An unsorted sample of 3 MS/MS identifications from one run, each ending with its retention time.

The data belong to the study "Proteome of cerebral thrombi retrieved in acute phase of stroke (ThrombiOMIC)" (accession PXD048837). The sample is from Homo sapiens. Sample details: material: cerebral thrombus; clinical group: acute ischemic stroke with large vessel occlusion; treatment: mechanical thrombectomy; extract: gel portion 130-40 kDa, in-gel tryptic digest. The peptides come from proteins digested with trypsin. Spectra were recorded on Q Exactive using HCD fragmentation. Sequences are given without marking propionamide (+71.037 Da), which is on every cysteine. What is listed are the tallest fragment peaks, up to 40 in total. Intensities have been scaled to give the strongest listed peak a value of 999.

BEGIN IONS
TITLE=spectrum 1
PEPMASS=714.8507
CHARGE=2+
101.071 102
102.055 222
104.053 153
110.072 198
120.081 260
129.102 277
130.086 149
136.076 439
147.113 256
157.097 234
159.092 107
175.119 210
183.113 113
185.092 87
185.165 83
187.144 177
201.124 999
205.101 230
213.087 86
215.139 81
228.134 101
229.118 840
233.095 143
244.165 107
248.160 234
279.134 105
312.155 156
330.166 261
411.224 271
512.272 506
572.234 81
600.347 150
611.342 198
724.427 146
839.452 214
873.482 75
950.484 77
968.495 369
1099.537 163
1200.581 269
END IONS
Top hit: VETMEDLVTYTK - 0.99
Marked peaks:
imm(E) 102.055
imm(M) 104.053
y1-H2O 129.102
y1-NH3 130.086
imm(Y) 136.076
y1 147.113
a2 201.124
int TM-CO 205.101
b2 229.118
int TM 233.095
y2 248.160
b3-H2O 312.155
b3 330.166
y3 411.224
y4 512.272
b5-H2O 572.234
y5 611.342
y6 724.427
y7 839.452
y8-H2O 950.484
y8 968.495
y9 1099.537
y10 1200.581
Elution time: 20.4 minutes

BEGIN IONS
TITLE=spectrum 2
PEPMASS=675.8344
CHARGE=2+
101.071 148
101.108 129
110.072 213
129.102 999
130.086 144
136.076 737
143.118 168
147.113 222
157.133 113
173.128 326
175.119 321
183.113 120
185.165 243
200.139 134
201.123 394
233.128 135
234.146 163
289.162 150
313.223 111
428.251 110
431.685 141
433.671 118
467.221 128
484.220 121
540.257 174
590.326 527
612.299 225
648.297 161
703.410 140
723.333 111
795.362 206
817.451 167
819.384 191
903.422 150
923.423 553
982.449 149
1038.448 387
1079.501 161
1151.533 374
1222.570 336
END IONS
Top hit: KALDGAFTEENR - 0.99
Marked peaks:
a1 101.108
y1 175.119
b2-NH3 183.113
b2 200.139
y2 289.162
b3 313.223
b4 428.251
y5 648.297
y6 795.362
y8 923.423
y9 1038.448
y10 1151.533
y11 1222.570
Elution time: 11.4 minutes

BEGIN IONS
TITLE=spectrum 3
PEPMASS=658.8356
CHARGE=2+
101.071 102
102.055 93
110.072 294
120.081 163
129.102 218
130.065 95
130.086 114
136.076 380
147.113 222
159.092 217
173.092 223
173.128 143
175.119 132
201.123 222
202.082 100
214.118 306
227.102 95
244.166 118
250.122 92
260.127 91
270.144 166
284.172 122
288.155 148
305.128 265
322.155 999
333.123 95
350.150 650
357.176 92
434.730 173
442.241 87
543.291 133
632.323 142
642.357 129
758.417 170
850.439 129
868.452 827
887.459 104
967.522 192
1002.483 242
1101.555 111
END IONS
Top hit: WYVPEVTGTHK - 0.99
Marked peaks:
imm(E) 102.055
imm(H) 110.072
y1-H2O 129.102
y1-NH3 130.086
imm(Y) 136.076
y1 147.113
imm(W) 159.092
int VT-CO 173.128
int VT 201.123
int PE 227.102
y2 284.172
a2 322.155
b2 350.150
y8++ 434.730
y4 442.241
y5 543.291
y6 642.357
y8-H2O 850.439
y8 868.452
y9 967.522
Elution time: 15.5 minutes